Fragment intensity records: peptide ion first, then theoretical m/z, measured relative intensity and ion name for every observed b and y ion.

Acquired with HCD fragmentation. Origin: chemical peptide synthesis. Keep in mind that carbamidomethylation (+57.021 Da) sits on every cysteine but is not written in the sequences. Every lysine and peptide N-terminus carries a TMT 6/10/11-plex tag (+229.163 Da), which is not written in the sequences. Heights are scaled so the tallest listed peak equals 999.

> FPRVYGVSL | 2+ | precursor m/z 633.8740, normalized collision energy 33
132.1019	180	y1
219.1339	999	y2
318.2024	30	y3
365.2341	80	b4^2+
375.2238	20	y4
377.2386	639	b1
446.7657	140	b5^2+
474.2914	10	b2
475.2765	230	b6^2+
524.8107	500	b7^2+
538.2871	40	y5
568.3267	849	b8^2+
630.3925	40	b3
729.4609	30	b4
793.4567	10	y7
890.5094	519	y8
892.5242	40	b5
949.5457	40	b6
1048.6141	120	b7
1135.6461	20	b8

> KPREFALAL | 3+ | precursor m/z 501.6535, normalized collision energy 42
132.1019	639	y1
203.1390	250	y2
294.2177	100	b1^2+
420.7946	70	b3^2+
485.3159	190	b4^2+
558.8502	589	b5^2+
587.4281	120	b1
594.3687	999	b6^2+
650.9107	360	b7^2+
686.4293	90	b8^2+
916.5251	50	y8
1116.6930	80	b5
1187.7301	60	b6

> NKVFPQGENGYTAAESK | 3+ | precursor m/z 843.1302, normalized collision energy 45
344.2131	470	b1
351.2392	799	b2^2+
376.2757	659	y1
400.7733	909	b3^2+
463.3078	989	y2
474.3076	999	b4^2+
522.8339	100	b5^2+
586.8632	340	b6^2+
592.3503	519	y3
663.3875	559	y4
679.8953	150	b8^2+
701.4710	959	b2
734.4246	440	y5
736.9167	130	b9^2+
800.5394	649	b3
835.4723	380	y6
947.6078	480	b4
998.5356	70	y7
1055.5570	80	y8

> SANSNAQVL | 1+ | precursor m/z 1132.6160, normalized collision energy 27
317.2022	60	b1
388.2393	110	b2
502.2823	160	b3
589.3143	130	b4
703.3572	270	b5
745.3839	10	y7
774.3943	420	b6
816.4210	10	y8
902.4529	799	b7
1001.5214	999	b8

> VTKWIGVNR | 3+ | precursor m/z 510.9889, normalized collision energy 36
175.1190	749	y1
289.1619	50	y2
329.2386	210	b1
388.2303	30	y3
394.2757	340	b3^2+
430.2863	80	b2
445.2518	290	y4
487.3154	579	b4^2+
543.8574	460	b5^2+
551.3401	110	y7^2+
558.3358	140	y5
572.3682	999	b6^2+
601.8640	509	y8^2+
621.9023	410	b7^2+
678.9238	759	b8^2+
744.4152	200	y6
1202.7207	70	y8

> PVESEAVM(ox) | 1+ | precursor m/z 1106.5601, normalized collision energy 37
166.0532	20	y1
327.2230	40	b1
426.2914	420	b2
555.3340	609	b3
642.3660	360	b4
771.4086	999	b5
842.4457	709	b6
941.5141	190	b7

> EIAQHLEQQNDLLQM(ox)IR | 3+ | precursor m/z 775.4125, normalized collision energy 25
175.1190	111	y1
288.2030	61	y2
359.2128	30	b1
404.7294	999	b5^2+
435.2384	111	y3
461.2714	504	b6^2+
472.2969	30	b2
525.7927	747	b7^2+
543.3340	71	b3
563.2970	202	y4
589.8220	504	b8^2+
637.8297	30	y10^2+
653.8513	404	b9^2+
671.3926	373	b4
676.3810	141	y5
710.8727	202	b10^2+
758.8931	50	y12^2+
768.3862	474	b11^2+
789.4651	182	y6
808.4515	222	b5
824.9282	232	b12^2+
827.4225	91	y13^2+
881.4703	151	b13^2+
904.4921	111	y7
921.5355	50	b6
945.4996	71	b14^2+
1018.5350	192	y8
1019.0173	40	b15^2+
1050.5781	61	b7
1146.5936	121	y9
1274.6521	81	y10
1403.6947	101	y11

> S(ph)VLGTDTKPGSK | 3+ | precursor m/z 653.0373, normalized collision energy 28
309.1946	20	y4^2+
376.2757	100	y1
397.1686	160	b1
463.3078	10	y2
487.8236	80	y5^2+
496.2370	20	b2
520.3292	30	y3
538.3474	999	y6^2+
595.8609	50	y7^2+
609.3210	70	b3
617.3820	500	y4
646.3847	70	y8^2+
670.8650	190	b8^2+
674.8954	230	y9^2+
731.4375	130	y10^2+
780.9717	170	y11^2+
882.4171	100	b6

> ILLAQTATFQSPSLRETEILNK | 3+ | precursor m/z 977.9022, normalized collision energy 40
343.2543	999	b1
376.2757	460	y1
456.3383	839	b2
490.3187	200	y2
569.4224	569	b3
603.4027	180	y3
640.4595	350	b4
716.4868	130	y4
764.9484	60	y11^2+
768.5181	250	b5
808.4645	40	y12^2+
845.5294	70	y5
869.5658	130	b6
872.4938	30	y13^2+
940.6029	110	b7
946.0280	90	y14^2+
946.5771	130	y6
996.5518	40	y15^2+
1032.0703	70	y16^2+
1041.6505	100	b8
1075.6196	80	y7
1082.5942	70	y17^2+
1108.6099	50	b18^2+
1146.6235	70	y18^2+
1182.1421	140	y19^2+
1238.6841	80	y20^2+
1295.2261	50	y21^2+

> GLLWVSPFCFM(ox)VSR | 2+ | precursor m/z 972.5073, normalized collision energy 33
175.1190	170	y1
262.1510	70	y2
287.1917	240	b1
361.2194	50	y3
400.2757	709	b2
513.3598	999	b3
655.3232	20	y5
699.4391	719	b4
798.5075	649	b5
815.3539	10	y6
885.5396	430	b6
1059.4750	120	y8
1129.6608	60	b8
1146.5071	200	y9
1245.5754	90	y10
1289.6914	40	b9
1431.6548	80	y11
1436.7598	30	b10
1544.7389	30	y12

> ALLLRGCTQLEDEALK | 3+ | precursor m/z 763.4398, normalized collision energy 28
301.2073	100	b1
376.2757	569	y1
398.7840	100	b5^2+
414.2914	90	b2
489.3598	260	y2
527.3754	50	b3
557.8339	40	b8^2+
560.3969	260	y3
621.8632	180	b9^2+
640.4595	40	b4
678.4052	200	b10^2+
689.4395	480	y4
742.9265	430	b11^2+
800.4399	999	b12^2+
804.4664	200	y5
864.9612	320	b13^2+
900.4798	200	b14^2+
933.5090	140	y6
957.0219	110	b15^2+
994.5560	120	y15^2+
1046.5931	70	y7

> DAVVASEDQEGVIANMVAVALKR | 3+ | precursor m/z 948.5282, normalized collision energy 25
175.1190	290	y1
345.1971	350	b1
358.7527	60	y4^2+
408.2869	50	y5^2+
416.2343	350	b2
443.8054	100	y6^2+
493.3396	90	y7^2+
515.3027	939	b3
532.3768	90	y2
558.8599	90	y8^2+
614.3711	999	b4
615.8813	160	y9^2+
645.4609	80	y3
651.3999	290	y10^2+
685.4082	869	b5
707.9419	539	y11^2+
716.4980	260	y4
757.4761	190	y12^2+
772.4402	340	b6
785.9869	529	y13^2+
815.5665	190	y5
850.5082	200	y14^2+
886.6036	500	y6
901.4828	370	b7
914.5374	759	y15^2+

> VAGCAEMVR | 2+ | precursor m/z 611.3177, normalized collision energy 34
175.1190	999	y1
274.1874	70	y2
329.2386	320	b1
400.2757	160	b2
405.2278	240	y3
457.2972	110	b3
617.3278	320	b4
688.3650	250	b5
817.4075	669	b6
822.3597	130	y7
893.3968	350	y8
948.4481	180	b7
1047.5165	110	b8

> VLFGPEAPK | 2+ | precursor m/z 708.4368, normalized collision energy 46
329.2386	999	b1
376.2757	260	y1
442.3227	529	b2
473.3285	819	y2
544.3656	170	y3
589.3911	180	b3
646.4125	150	b4
673.4082	20	y4
770.4610	60	y5
827.4824	60	y6
872.5079	90	b6
943.5450	10	b7
974.5508	20	y7